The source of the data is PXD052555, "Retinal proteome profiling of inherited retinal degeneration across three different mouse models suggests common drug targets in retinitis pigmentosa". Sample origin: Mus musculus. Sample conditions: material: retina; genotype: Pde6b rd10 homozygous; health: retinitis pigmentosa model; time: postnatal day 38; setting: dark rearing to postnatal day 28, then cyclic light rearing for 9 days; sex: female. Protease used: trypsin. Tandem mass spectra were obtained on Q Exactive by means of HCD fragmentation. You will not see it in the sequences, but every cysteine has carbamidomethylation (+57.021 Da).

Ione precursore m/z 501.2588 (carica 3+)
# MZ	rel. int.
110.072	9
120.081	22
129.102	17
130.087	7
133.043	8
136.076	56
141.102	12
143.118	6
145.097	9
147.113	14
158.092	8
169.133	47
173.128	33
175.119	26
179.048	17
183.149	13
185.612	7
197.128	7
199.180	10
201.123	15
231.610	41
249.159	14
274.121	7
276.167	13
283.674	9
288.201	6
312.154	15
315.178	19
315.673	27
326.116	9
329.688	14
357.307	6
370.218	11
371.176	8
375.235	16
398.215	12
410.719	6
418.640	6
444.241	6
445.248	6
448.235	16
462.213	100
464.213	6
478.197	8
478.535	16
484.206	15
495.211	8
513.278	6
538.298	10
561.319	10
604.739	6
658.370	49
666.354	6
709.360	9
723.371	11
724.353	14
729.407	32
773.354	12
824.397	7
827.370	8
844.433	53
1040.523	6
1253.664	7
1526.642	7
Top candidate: RSAM(ox)PVDAPLCLR - 99%
Modifications: oxidation on M4 | Precursor mass error: +0.3 ppm | Cleavages seen: 9 of 12 | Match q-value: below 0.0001 | Source protein: Fibromodulin (Fmod, P50608) | Measured neutral mass: 1500.755 Da
Interpreted peaks:
| m/z | ion |
|---|---|
| 175.119 | y1 |
| 288.201 | y2 |
| 448.235 | y3 |
| 561.319 | y4 |
| 658.370 | y5 |
| 329.688 | y5(2+) |
| 729.407 | y6 |
| 844.433 | y7 |
| 315.178 | b3 |
| 158.092 | b3(2+) |
| 462.213 | b4 |
| 231.610 | b4(2+) |
| 773.354 | b7 |
| 398.215 | b4-64 |
| 709.360 | b7-64 |
| 827.370 | b8-17 |
| 312.154 | int(PVD) |
| 371.176 | int(PLC) |
| 133.043 | Imm-C(cam) |